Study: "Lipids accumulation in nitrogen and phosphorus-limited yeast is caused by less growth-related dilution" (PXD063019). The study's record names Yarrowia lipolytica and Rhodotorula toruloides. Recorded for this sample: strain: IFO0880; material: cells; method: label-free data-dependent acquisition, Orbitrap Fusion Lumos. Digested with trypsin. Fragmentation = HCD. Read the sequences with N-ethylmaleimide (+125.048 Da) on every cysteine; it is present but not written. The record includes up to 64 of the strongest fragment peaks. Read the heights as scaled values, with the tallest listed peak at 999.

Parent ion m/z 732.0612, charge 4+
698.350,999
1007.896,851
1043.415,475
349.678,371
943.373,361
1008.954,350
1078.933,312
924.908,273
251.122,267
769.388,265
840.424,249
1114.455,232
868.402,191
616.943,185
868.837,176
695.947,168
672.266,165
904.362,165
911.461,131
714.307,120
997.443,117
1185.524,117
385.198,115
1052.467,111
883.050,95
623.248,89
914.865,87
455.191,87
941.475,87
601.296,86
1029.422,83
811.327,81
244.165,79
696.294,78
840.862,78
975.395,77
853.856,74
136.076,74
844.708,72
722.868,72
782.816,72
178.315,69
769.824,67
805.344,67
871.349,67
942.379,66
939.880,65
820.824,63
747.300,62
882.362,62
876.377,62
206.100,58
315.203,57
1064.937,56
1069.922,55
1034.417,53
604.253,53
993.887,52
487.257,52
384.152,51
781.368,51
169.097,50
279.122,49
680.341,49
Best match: MFDGAGNESPAPAAAGASTSGEAAAPNGDAPK with a calcium ion in place of two protons (+37.947 Da) (unlocalised)
Confidence in the match: 40%
Neutral mass: 2924.216 Da
Marked peaks: 698.350 -> y7 | 349.678 -> y7^2 | 1008.954 -> y23^2 | 924.908 -> y21^2 | 251.122 -> a2 | 769.388 -> y8 | 840.424 -> y9 | 911.461 -> y10 | 385.198 -> y8^2 | 1052.467 -> y24^2 | 455.191 -> int PNGDA | 601.296 -> y6 | 244.165 -> y2 | 840.862 -> y19^2 | 769.824 -> y17^2 | 805.344 -> y18^2 | 876.377 -> y20^2 | 315.203 -> y3 | 487.257 -> y5 | 384.152 -> int PNGD | 680.341 -> y7-18